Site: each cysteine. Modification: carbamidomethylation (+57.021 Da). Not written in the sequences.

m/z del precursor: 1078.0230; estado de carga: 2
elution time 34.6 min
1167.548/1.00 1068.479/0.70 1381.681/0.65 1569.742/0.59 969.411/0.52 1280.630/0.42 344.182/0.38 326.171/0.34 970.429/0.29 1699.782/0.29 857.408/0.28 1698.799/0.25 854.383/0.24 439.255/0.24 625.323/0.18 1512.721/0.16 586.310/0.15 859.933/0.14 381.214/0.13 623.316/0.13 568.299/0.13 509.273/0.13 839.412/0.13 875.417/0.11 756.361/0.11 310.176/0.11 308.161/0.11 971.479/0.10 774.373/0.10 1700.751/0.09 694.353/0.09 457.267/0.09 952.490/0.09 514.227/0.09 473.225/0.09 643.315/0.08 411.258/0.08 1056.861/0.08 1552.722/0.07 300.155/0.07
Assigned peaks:
  300.155 internal LEG
  310.176 y2
  326.171 b3-H2O
  344.182 b3
  381.214 y3
  439.255 b4-H2O
  457.267 b4
  509.273 y5
  568.299 b5-H2O
  586.310 b5
  623.316 y6
  625.323 b6-H2O
  694.353 y7
  756.361 b7-H2O
  774.373 b7
  854.383 y8
  857.408 b8-H2O
  875.417 b8
  969.411 y9
  1068.479 y10
  1167.548 y11
  1280.630 y12
  1381.681 y13
  1512.721 y14
  1552.722 y15-NH3
  1569.742 y15
  1698.799 y16
First choice: ELTLEGMTIVVDCANGAAYK (0.99)
Monoisotopic mass: 2154.0337 Da; Mass error: -1.0 ppm; Share of listed intensity explained: 82%; Cleavages seen: 15 of 19; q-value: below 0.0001; Protein match: Phosphoglucosamine mutase (glmM, Q1D498); Residues: 179-198; Neutral mass: 2154.031 Da; Stretches of unproven order: E1-T3, G16-A17, Y19-K20

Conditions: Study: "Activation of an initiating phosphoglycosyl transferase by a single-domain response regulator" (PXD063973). The sample was prepared from Myxococcus xanthus DK 1622. Sample details: strain: DK1622 background; material: cells. The peptides result from digestion with trypsin. Tandem mass spectra were obtained on Orbitrap Exploris 480 by means of HCD fragmentation.